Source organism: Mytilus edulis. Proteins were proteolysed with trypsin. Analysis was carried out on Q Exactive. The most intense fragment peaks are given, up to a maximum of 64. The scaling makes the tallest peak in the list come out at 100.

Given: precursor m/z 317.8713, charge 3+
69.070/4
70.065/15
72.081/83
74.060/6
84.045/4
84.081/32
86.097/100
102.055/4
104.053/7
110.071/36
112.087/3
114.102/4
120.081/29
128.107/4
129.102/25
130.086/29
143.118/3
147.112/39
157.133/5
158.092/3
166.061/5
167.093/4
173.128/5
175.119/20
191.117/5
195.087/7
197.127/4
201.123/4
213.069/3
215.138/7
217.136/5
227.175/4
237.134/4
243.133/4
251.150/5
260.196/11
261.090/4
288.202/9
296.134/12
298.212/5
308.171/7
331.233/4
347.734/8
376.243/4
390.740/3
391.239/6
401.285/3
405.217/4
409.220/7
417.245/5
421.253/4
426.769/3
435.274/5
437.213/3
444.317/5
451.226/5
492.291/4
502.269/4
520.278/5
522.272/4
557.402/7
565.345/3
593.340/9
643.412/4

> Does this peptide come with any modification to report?
No, none to report.

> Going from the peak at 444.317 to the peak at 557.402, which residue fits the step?
The residue mass of leucine or isoleucine (L/I) is 113.084, which matches the gap of 113.085.

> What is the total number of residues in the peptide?
Length: 9 residues.

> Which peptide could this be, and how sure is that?
VTGHLLAIK (confidence 99%)

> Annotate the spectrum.
72.081 is imm. V, 74.060 is y1 2+, 84.081 is imm. K-NH3, 86.097 is imm. L/I, 110.071 is imm. H, 129.102 is y1-H2O, 130.086 is y1-NH3, 147.112 is y1, 167.093 is GH-CO internal, 173.128 is a2, 195.087 is GH internal, 201.123 is b2, 227.175 is LL internal, 251.150 is HL internal, 260.196 is y2, 296.134 is TGH internal, 298.212 is LLA internal, 308.171 is GHL internal, 331.233 is y3, 347.734 is y6 2+, 376.243 is y7 2+, 409.220 is TGHL internal, 421.253 is GHLL internal, 426.769 is y8 2+, 435.274 is HLLA internal, 444.317 is y4, 557.402 is y5

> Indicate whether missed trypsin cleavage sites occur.
None present.

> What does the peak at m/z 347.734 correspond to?
The peak at m/z 347.734 is y6 2+: the last 6 residues (HLLAIK), charge 2+.